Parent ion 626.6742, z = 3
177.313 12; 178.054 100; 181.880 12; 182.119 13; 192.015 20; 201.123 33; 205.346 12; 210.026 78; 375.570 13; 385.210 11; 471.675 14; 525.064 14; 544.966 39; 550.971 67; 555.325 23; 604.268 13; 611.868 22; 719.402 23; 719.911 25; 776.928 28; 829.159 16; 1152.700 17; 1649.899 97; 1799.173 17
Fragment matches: y9^2+ = 555.325, y10^2+ +I = 611.868, y13^2+ +DSQ = 776.928, y14 +P = 1649.899, a2 = 201.123
Best match: VEPDSQIVVPERPERK [probable, 90%]
Molecular formula: C81H136N24O27
Monoisotopic mass: 1877.0007 Da
Precursor error: +0.1 ppm
Share of listed intensity explained: 28%
Cleavages seen: 4 of 15
Protein: Polysaccharide export protein (Fjoh_0353, A5FN31)
Residues: 789-804
Organism: Flavobacterium johnsoniae
Order not shown by the fragments: V1-E2, D4-Q6, V8-K16

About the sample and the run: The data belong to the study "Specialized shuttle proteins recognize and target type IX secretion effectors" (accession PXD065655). The sample material stems from Flavobacterium johnsoniae. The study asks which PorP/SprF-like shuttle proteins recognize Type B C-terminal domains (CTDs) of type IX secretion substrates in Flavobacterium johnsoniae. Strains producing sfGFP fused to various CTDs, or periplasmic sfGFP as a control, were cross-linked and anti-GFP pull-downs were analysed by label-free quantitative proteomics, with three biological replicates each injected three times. Conditions of this sample: strain: CJ1827 (streptomycin-resistant derivative of ATCC 17061); material: cell lysate; medium: Casitone Yeast Extract (CYE); extract: anti-GFP co-immunoprecipitation after DSSO cross-linking. Cleaved with trypsin. These spectra were measured on Q Exactive Plus. Peaks come from MaxQuant's processed lists, in which most multiply charged fragments are given as 1+.